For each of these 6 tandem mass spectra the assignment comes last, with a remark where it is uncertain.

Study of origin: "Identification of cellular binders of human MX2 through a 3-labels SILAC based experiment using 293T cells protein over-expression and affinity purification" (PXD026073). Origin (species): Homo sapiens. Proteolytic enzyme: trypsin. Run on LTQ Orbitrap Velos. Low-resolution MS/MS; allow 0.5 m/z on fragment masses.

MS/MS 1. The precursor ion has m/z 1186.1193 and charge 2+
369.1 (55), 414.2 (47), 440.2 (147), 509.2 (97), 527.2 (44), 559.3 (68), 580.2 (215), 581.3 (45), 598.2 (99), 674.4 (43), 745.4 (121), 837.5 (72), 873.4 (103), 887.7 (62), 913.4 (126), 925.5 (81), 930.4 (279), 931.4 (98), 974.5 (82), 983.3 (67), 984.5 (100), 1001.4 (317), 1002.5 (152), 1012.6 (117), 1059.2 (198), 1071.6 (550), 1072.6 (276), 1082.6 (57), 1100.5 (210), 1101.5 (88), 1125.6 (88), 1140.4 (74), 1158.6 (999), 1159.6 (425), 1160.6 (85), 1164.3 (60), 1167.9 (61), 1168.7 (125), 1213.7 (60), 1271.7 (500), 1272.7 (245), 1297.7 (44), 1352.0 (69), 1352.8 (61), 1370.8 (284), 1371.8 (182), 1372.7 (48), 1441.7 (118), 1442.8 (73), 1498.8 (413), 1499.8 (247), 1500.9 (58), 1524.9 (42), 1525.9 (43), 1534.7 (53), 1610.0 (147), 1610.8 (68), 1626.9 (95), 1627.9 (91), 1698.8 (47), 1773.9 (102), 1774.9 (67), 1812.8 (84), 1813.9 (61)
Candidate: [+26.0157]-LDNASAFQGAVISPHYDSLLVK 85%
Modified residues: an acetaldehyde adduct on the N-terminus; Source protein: Pyruvate carboxylase, mitochondrial (PC, P11498)
Labelled peaks:
369.1 55 b3
414.2 47 n/a
440.2 147 b4
509.2 97 b5-H2O
527.2 44 b5
559.3 68 y5
580.2 215 b6-H2O
581.3 45 n/a
598.2 99 b6
674.4 43 y6
745.4 121 b7
837.5 72 y7
873.4 103 b8
887.7 62 y16++
913.4 126 b9-NH3
925.5 81 n/a
930.4 279 b9
931.4 98 b9 iso1
974.5 82 y8
983.3 67 b10-H2O
984.5 100 b10-NH3
1001.4 317 b10
1002.5 152 b10 iso1
1012.6 117 n/a
1059.2 198 y20++
1071.6 550 y9
1072.6 276 y9 iso1
1082.6 57 b11-H2O
1100.5 210 b11
1101.5 88 b11 iso1
1125.6 88 n/a
1140.4 74 n/a
1158.6 999 y10
1159.6 425 y10 iso1
1160.6 85 n/a
1164.3 60 n/a
1167.9 61 n/a
1168.7 125 n/a
1213.7 60 b12
1271.7 500 y11
1272.7 245 y11 iso1
1297.7 44 n/a
1352.0 69 n/a
1352.8 61 y12-H2O
1370.8 284 y12
1371.8 182 y12 iso1
1372.7 48 n/a
1441.7 118 y13
1442.8 73 y13 iso1
1498.8 413 y14
1499.8 247 y14 iso1
1500.9 58 n/a
1524.9 42 n/a
1525.9 43 n/a
1534.7 53 b15
1610.0 147 n/a
1610.8 68 n/a
1626.9 95 y15
1627.9 91 y15 iso1
1698.8 47 n/a
1773.9 102 y16
1774.9 67 y16 iso1
1812.8 84 b17
1813.9 61 b17 iso1

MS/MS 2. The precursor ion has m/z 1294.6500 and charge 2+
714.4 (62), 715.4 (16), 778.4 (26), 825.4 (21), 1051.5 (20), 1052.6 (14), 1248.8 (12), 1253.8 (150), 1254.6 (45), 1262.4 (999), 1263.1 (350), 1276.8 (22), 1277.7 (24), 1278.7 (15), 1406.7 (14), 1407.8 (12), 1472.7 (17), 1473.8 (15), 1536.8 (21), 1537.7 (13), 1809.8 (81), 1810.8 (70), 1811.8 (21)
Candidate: RVFIM[+15.9949]DNC[+57.0215]EELIPEYLNFIR isolated at M+1 90%
Modified residues: oxidation on M5 and carbamidomethylation on C8; Formula: C116H179N29O34S2; Source protein: Heat shock protein HSP 90-alpha (HSP90AA1, P07900)
Labelled peaks:
714.4 62 n/a
715.4 16 n/a
778.4 26 b6
825.4 21 y6
1051.5 20 y8
1052.6 14 y8 iso1
1248.8 12 n/a
1253.8 150 n/a
1254.6 45 n/a
1262.4 999 n/a
1263.1 350 n/a
1276.8 22 n/a
1277.7 24 y10
1278.7 15 y10 iso1
1406.7 14 n/a
1407.8 12 n/a
1472.7 17 n/a
1473.8 15 n/a
1536.8 21 b12
1537.7 13 b12 iso1
1809.8 81 y14
1810.8 70 y14 iso1
1811.8 21 n/a

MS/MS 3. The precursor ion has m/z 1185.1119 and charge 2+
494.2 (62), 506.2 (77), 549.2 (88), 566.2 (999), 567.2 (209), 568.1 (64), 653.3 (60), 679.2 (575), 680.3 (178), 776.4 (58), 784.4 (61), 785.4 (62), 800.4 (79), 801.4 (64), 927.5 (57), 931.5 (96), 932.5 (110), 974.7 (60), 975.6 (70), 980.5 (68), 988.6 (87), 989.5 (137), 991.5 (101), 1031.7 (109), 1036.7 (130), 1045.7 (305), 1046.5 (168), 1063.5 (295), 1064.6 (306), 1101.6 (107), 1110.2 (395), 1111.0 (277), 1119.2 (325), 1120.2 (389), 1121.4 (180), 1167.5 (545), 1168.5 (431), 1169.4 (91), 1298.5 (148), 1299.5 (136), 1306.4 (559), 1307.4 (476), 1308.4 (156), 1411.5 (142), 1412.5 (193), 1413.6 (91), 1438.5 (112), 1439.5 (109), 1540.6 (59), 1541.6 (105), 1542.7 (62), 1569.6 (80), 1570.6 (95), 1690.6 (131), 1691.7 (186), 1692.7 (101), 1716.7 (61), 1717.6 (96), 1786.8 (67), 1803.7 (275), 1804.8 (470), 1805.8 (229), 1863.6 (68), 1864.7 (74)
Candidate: R[+6.0201]C[+57.0215]GADIPSQEADK[+4.0251]MFFLIEK[+4.0251] 99%
Modified residues: a heavy SILAC label on R1, carbamidomethylation on C2, a SILAC label on K13 and a SILAC label on K20; Formula: C97[13C]6H155[2H]8N27O32S2; Source protein: Interferon-induced GTP-binding protein Mx2 (MX2, P20592)
Labelled peaks:
494.2 62 n/a
506.2 77 y4
549.2 88 b5-NH3
566.2 999 b5
567.2 209 b5 iso1
568.1 64 n/a
653.3 60 y5
679.2 575 b6
680.3 178 b6 iso1
776.4 58 b7
784.4 61 n/a
785.4 62 b14++
800.4 79 y6
801.4 64 n/a
927.5 57 n/a
931.5 96 y7
932.5 110 b16++
974.7 60 n/a
975.6 70 n/a
980.5 68 n/a
988.6 87 n/a
989.5 137 n/a
991.5 101 b9
1031.7 109 n/a
1036.7 130 n/a
1045.7 305 b18++
1046.5 168 n/a
1063.5 295 y8
1064.6 306 n/a
1101.6 107 n/a
1110.2 395 b19++
1111.0 277 n/a
1119.2 325 n/a
1120.2 389 b10
1121.4 180 n/a
1167.5 545 n/a
1168.5 431 n/a
1169.4 91 n/a
1298.5 148 n/a
1299.5 136 n/a
1306.4 559 b12
1307.4 476 b12 iso1
1308.4 156 n/a
1411.5 142 n/a
1412.5 193 n/a
1413.6 91 n/a
1438.5 112 b13
1439.5 109 b13 iso1
1540.6 59 n/a
1541.6 105 a14
1542.7 62 n/a
1569.6 80 b14
1570.6 95 b14 iso1
1690.6 131 y14
1691.7 186 n/a
1692.7 101 n/a
1716.7 61 b15
1717.6 96 n/a
1786.8 67 y15-NH3
1803.7 275 y15
1804.8 470 n/a
1805.8 229 n/a
1863.6 68 b16
1864.7 74 b16 iso1

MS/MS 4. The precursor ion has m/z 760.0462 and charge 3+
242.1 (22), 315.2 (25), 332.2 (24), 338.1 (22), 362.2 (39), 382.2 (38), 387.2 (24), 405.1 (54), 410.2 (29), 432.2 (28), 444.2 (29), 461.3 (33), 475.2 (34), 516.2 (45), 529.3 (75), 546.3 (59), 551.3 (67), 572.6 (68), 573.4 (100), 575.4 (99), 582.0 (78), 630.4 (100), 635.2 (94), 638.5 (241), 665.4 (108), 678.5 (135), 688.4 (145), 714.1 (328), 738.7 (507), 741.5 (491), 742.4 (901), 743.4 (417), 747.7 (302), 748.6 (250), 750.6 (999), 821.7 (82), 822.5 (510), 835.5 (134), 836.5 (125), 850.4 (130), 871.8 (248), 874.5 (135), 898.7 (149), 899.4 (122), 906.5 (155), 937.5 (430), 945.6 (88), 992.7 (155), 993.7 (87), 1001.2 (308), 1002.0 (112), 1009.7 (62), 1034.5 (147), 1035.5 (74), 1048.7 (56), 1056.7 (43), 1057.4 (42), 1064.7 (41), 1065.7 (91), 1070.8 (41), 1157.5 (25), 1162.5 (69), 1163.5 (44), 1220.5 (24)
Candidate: M[+15.9949]EQMVFC[+57.0215]QDQIYSVVLK[+8.0142]K[+8.0142] 85%
Modified residues: oxidation on M1, carbamidomethylation on C7, a heavy SILAC label on K17 and a heavy SILAC label on K18; Formula: C87[13C]12H160N20[15N]4O30S3; Source protein: Interferon-induced GTP-binding protein Mx2 (MX2, P20592)
Labelled peaks:
242.1 22 n/a
315.2 25 n/a
332.2 24 n/a
338.1 22 n/a
362.2 39 n/a
382.2 38 n/a
387.2 24 n/a
405.1 54 b3
410.2 29 n/a
432.2 28 n/a
444.2 29 n/a
461.3 33 n/a
475.2 34 n/a
516.2 45 n/a
529.3 75 n/a
546.3 59 n/a
551.3 67 n/a
572.6 68 n/a
573.4 100 n/a
575.4 99 n/a
582.0 78 n/a
630.4 100 n/a
635.2 94 b5
638.5 241 n/a
665.4 108 n/a
678.5 135 n/a
688.4 145 n/a
714.1 328 b11++
738.7 507 n/a
741.5 491 n/a
742.4 901 n/a
743.4 417 n/a
747.7 302 n/a
748.6 250 n/a
750.6 999 n/a
821.7 82 n/a
822.5 510 y13++
835.5 134 y7-NH3
836.5 125 n/a
850.4 130 n/a
871.8 248 y14++
874.5 135 n/a
898.7 149 n/a
899.4 122 n/a
906.5 155 n/a
937.5 430 y15++
945.6 88 n/a
992.7 155 y16-H2O++
993.7 87 n/a
1001.2 308 n/a
1002.0 112 n/a
1009.7 62 n/a
1034.5 147 n/a
1035.5 74 n/a
1048.7 56 n/a
1056.7 43 n/a
1057.4 42 n/a
1064.7 41 n/a
1065.7 91 n/a
1070.8 41 n/a
1157.5 25 n/a
1162.5 69 n/a
1163.5 44 n/a
1220.5 24 n/a

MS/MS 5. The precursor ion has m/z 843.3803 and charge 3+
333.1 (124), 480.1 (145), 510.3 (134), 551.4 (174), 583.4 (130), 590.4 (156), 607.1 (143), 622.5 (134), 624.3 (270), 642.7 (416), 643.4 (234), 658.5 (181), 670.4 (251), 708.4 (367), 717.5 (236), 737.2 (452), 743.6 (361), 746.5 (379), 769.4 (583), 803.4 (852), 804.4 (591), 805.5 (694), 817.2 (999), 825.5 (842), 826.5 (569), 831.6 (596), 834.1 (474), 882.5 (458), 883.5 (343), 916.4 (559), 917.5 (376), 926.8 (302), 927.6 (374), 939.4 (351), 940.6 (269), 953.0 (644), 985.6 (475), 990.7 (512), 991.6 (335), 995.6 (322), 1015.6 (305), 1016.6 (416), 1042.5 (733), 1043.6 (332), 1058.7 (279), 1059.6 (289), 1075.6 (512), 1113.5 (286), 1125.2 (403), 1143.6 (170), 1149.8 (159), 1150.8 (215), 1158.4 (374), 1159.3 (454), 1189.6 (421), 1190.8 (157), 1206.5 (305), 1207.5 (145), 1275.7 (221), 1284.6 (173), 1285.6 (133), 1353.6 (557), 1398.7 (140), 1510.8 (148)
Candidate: IM[+15.9949]QSSSEVGYDAMAGDFVNMVEK[+4.0251] 45%; alternatively IMQSSSEVGYDAM[+15.9949]AGDFVNMVEK[+4.0251] 45%
The site of the modification is ambiguous.
Source protein: 60 kDa heat shock protein, mitochondrial (HSPD1, P10809)
Labelled peaks for the first candidate:
333.1 124 n/a
480.1 145 n/a
510.3 134 y4
551.4 174 n/a
583.4 130 n/a
590.4 156 n/a
607.1 143 b11++ or y5-NH3
622.5 134 n/a
624.3 270 y5
642.7 416 b12++
643.4 234 n/a
658.5 181 y12++
670.4 251 n/a
708.4 367 b13++
717.5 236 n/a
737.2 452 n/a
743.6 361 n/a
746.5 379 n/a
769.4 583 n/a
803.4 852 n/a
804.4 591 n/a
805.5 694 n/a
817.2 999 n/a
825.5 842 n/a
826.5 569 n/a
831.6 596 n/a
834.1 474 n/a
882.5 458 n/a
883.5 343 n/a
916.4 559 n/a
917.5 376 n/a
926.8 302 n/a
927.6 374 n/a
939.4 351 n/a
940.6 269 n/a
953.0 644 b18++
985.6 475 y8
990.7 512 n/a
991.6 335 n/a
995.6 322 n/a
1015.6 305 n/a
1016.6 416 n/a
1042.5 733 y9
1043.6 332 y9 iso1
1058.7 279 n/a
1059.6 289 n/a
1075.6 512 b20++
1113.5 286 y10
1125.2 403 b21++
1143.6 170 n/a
1149.8 159 n/a
1150.8 215 n/a
1158.4 374 n/a
1159.3 454 n/a
1189.6 421 b22++
1190.8 157 n/a
1206.5 305 n/a
1207.5 145 n/a
1275.7 221 n/a
1284.6 173 b12
1285.6 133 b12 iso1
1353.6 557 n/a
1398.7 140 n/a
1510.8 148 n/a

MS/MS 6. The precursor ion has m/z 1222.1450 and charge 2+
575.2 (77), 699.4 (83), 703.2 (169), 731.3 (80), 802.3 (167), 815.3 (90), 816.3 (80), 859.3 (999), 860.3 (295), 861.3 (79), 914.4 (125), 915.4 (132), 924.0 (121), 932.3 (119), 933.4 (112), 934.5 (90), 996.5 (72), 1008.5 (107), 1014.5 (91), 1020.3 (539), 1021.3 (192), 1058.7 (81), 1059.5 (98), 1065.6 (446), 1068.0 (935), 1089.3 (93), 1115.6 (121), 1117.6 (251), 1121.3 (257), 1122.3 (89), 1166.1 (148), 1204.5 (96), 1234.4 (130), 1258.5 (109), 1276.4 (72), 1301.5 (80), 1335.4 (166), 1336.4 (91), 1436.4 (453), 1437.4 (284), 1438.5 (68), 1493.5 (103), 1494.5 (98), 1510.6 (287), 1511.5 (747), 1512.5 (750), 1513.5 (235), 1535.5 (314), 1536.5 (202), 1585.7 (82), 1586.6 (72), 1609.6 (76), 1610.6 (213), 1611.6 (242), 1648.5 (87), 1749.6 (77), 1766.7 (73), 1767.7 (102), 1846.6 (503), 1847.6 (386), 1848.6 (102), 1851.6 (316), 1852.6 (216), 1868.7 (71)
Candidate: GEELFTGVVPILVELDGDVNGHK[+6.0201] 65%
Labelled peaks:
575.2 77 n/a
699.4 83 n/a
703.2 169 n/a
731.3 80 n/a
802.3 167 n/a
815.3 90 b8-H2O
816.3 80 n/a
859.3 999 n/a
860.3 295 n/a
861.3 79 n/a
914.4 125 b9-H2O
915.4 132 n/a
924.0 121 n/a
932.3 119 b9
933.4 112 n/a
934.5 90 n/a
996.5 72 n/a
1008.5 107 n/a
1014.5 91 n/a
1020.3 539 n/a
1021.3 192 n/a
1058.7 81 n/a
1059.5 98 n/a
1065.6 446 n/a
1068.0 935 n/a
1089.3 93 y10
1115.6 121 n/a
1117.6 251 n/a
1121.3 257 n/a
1122.3 89 n/a
1166.1 148 n/a
1204.5 96 n/a
1234.4 130 n/a
1258.5 109 n/a
1276.4 72 n/a
1301.5 80 y12
1335.4 166 n/a
1336.4 91 n/a
1436.4 453 n/a
1437.4 284 n/a
1438.5 68 n/a
1493.5 103 n/a
1494.5 98 n/a
1510.6 287 n/a
1511.5 747 y14
1512.5 750 y14 iso1
1513.5 235 n/a
1535.5 314 n/a
1536.5 202 n/a
1585.7 82 n/a
1586.6 72 n/a
1609.6 76 n/a
1610.6 213 n/a
1611.6 242 n/a
1648.5 87 n/a
1749.6 77 n/a
1766.7 73 n/a
1767.7 102 n/a
1846.6 503 n/a
1847.6 386 n/a
1848.6 102 n/a
1851.6 316 n/a
1852.6 216 n/a
1868.7 71 n/a